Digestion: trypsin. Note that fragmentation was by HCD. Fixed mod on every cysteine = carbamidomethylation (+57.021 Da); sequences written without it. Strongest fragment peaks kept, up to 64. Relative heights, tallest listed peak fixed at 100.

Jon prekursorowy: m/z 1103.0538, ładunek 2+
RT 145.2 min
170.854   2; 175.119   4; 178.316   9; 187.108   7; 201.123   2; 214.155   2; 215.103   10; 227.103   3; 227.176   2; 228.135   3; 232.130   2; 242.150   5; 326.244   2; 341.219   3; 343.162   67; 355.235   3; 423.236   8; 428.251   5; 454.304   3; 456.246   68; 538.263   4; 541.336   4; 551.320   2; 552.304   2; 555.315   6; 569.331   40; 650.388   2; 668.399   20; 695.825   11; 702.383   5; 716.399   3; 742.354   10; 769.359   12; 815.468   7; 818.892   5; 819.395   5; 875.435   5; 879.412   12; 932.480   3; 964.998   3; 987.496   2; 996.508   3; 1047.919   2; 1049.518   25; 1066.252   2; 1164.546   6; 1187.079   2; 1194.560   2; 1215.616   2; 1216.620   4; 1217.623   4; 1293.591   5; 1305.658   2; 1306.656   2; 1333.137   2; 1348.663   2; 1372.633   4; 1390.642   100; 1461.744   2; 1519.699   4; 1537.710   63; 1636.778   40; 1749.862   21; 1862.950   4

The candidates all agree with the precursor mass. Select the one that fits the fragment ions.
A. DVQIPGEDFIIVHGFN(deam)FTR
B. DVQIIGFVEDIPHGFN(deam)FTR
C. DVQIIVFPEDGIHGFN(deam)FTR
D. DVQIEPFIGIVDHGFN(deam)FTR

Candidate C, DVQIIVFPEDGIHGFN(deam)FTR. Matched fragment ions of the b and y series: 11 for A, 14 for B, 23 for C and 11 for D.

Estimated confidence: 0.98
Ion assignments:
1390.642: y12
456.246: b4
343.162: b3
1537.710: y13
569.331: b5
1636.778: y14
1049.518: y9
1749.862: y15
668.399: b6
879.412: y7
769.359: y13^2
695.825: y12^2
742.354: y6
215.103: b2
423.236: y3
815.468: b7
187.108: a2
1164.546: y10
819.395: y14^2+i
875.435: y15^2
1293.591: y11
242.150: internal QI
818.892: y14^2
428.251: a4
1862.950: y16
175.119: y1
1519.699: y13-H2O
1372.633: y12-H2O
541.336: a5
538.263: y4
454.304: internal VQII
227.103: internal PE
355.235: internal QII
228.135: internal VQ
341.219: internal VQI
552.304: b5-NH3
987.496: y17-NH3^2
326.244: internal IIV
551.320: b5-H2O
227.176: internal II
214.155: internal QI-CO
650.388: b6-H2O